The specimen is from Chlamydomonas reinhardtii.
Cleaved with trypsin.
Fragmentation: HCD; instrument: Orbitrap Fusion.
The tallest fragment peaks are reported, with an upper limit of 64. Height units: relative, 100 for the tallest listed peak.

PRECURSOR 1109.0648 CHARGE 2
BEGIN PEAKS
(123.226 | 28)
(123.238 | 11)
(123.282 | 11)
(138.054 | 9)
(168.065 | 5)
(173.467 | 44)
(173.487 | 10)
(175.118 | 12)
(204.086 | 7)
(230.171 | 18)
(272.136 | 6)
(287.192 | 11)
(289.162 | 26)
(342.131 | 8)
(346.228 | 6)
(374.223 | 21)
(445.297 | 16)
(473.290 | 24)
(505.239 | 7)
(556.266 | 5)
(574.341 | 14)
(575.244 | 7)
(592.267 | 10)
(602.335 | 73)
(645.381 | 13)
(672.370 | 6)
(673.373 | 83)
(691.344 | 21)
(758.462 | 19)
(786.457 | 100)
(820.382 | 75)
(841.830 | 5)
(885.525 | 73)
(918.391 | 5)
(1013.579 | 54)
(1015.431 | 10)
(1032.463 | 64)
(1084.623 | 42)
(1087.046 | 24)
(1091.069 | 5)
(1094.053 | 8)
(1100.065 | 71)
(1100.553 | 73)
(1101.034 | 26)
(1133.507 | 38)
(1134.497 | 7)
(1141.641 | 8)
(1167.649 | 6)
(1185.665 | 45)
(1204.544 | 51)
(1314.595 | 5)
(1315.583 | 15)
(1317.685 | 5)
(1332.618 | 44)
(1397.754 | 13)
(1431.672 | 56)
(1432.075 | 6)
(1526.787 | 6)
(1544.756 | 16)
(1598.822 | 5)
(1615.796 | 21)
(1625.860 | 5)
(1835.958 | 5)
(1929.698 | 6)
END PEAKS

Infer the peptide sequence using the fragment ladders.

Precursor m/z 1109.0648 at 2+ works out to 2216.115 Da neutral mass.

Stepping through the y ions from the C-terminus, beginning from water plus a proton (19.018):
y1 175.118: +156.100 = R
y2 289.162: +114.044 = N
y4 505.239: +216.077 = a gap (could be D + T, or E + S, in either order)
y5 592.267: +87.028 = S
y6 691.344: +99.077 = V
y7 820.382: +129.038 = E
y9 1032.463: +212.081 = a gap (could be D + P, in either order)
y10 1133.507: +101.044 = T
y11 1204.544: +71.037 = A
y12 1332.618: +128.074 = Q
y13 1431.672: +99.054 = V
y14 1544.756: +113.084 = L/I
y15 1615.796: +71.040 = A
Between the last y ion and the whole peptide (MH+): 601.33 = perhaps W + W, after taking off the terminal +229.16

Reading the b ions from the N-terminus, with a proton (1.007) as the start:
b1 287.192: +286.185 = G with the terminal +229.16
b2 374.223: +87.031 = S
b3 473.290: +99.067 = V
b4 602.335: +129.045 = E
b5 673.373: +71.038 = A
b6 786.457: +113.084 = L/I
b7 885.525: +99.068 = V
b8 1013.579: +128.054 = Q
b9 1084.623: +71.044 = A
b10 1185.665: +101.042 = T
b12 1397.754: +212.089 = a gap (could be D + P, in either order)
b13 1526.787: +129.033 = E
b14 1625.860: +99.073 = V

From these steps alone: [TMT6plex]-GSVEALVQAT<212.089>EVS<216.077>NR. Leu and Ile weigh the same, so both are written L.

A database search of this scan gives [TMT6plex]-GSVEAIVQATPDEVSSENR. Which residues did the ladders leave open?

212.089: PD, 212.080 by calculation
216.077: SE, 216.075 by calculation
Whole peptide: calculated 2216.112 Da, measured 2216.115.

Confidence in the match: 99%
Annotated peaks: {"786.457": "b6+", "673.373": "b5+", "820.382": "y7+", "602.335": "b4+", "885.525": "b7+", "1100.553": "precursor-NH3++", "1100.065": "precursor-H2O++", "1032.463": "y9+", "1431.672": "y13+", "1013.579": "b8+", "1204.544": "y11+", "1185.665": "b10+", "1332.618": "y12+", "1084.623": "b9+", "1133.507": "y10+", "289.162": "y2+", "473.290": "b3+", "1615.796": "y15+", "374.223": "b2+", "691.344": "y6+", "758.462": "a6+", "230.171": "whole tag", "1544.756": "y14+", "445.297": "a3+", "1315.583": "y12-NH3+", "574.341": "a4+", "1397.754": "b12+", "645.381": "a5+", "175.118": "y1+", "287.192": "b1+", "1015.431": "y9-NH3+", "592.267": "y5+", "342.131": "int. PDE", "575.244": "y5-NH3+", "505.239": "y4+", "272.136": "y2-NH3+", "1167.649": "b10-H2O+", "1526.787": "b13+", "346.228": "a2+", "1625.860": "b14+", "1314.595": "y12-H2O+", "918.391": "y8-NH3+"}